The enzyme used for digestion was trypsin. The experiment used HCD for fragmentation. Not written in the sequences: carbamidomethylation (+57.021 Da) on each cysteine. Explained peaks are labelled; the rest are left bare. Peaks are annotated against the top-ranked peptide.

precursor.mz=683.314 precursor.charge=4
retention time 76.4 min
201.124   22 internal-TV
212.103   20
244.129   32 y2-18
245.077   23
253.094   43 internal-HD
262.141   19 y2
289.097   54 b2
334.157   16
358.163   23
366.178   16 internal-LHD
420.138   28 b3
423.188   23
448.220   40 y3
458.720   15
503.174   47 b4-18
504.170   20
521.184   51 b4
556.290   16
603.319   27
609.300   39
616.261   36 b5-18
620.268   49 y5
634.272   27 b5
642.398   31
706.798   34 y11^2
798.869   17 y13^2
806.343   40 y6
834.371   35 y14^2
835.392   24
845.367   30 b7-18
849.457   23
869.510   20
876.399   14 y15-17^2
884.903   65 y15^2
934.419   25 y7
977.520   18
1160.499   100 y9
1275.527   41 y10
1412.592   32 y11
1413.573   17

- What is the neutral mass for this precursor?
  With 1.00728 as the proton mass, (m/z − 1.00728) × 4 = 2729.227 Da.

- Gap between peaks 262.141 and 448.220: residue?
  The gap equals 186.079 and corresponds to tryptophan (W), which has a residue mass of 186.079.

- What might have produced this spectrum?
  CQMTLQTVTAALHDPEQWGDWDK
How sure: 99%

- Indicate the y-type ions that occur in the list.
  y2, y3, y5, y6, y7, y9, y10, y11, y13, y14 and y15.

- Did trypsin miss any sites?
  Missed cleavages: none.

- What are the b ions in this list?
  b2, b3, b4 and b5.